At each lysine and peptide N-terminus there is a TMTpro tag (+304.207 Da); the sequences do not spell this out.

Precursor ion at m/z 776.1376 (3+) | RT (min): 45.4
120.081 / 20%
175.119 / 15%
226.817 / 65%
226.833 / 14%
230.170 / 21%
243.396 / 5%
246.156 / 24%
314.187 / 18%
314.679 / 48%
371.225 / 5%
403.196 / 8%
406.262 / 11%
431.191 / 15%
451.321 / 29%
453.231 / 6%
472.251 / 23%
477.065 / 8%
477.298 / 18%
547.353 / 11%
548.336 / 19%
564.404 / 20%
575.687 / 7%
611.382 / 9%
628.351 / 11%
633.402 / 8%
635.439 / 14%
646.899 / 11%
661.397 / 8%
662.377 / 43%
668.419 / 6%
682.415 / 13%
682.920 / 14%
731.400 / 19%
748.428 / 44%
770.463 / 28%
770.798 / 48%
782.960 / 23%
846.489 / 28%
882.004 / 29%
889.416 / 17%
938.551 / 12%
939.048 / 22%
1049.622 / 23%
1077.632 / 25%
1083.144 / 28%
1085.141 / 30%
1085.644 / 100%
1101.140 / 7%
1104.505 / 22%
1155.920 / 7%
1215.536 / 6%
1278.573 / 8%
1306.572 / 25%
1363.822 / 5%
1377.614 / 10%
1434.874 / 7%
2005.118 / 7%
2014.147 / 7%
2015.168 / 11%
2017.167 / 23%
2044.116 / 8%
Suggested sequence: RKAEQAAAEQALK (very strong, 99%)
PTMs: only the fixed ones | Formula: C83[13C]21H179N23[15N]6O29 | Calculated monoisotopic mass: 2325.3950 Da | Error: -1.7 ppm | Matched intensity: 26% | Neutral mass: 2325.391 Da
Ion assignments: 451.321 y1, 547.353 b4^2, 564.404 y2, 611.382 b5^2, 635.439 y3, 646.899 b6^2, 682.415 b7^2, 682.920 b7^2 isotope, 770.463 parent-NH3^3, 770.798 parent-NH3^3 isotope, 846.489 b10^2, 882.004 b11^2, 938.551 b12^2, 939.048 b12^2 isotope, 1363.822 b7, 1434.874 b8

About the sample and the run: The peptides result from digestion with trypsin. MS used: Orbitrap Fusion Lumos.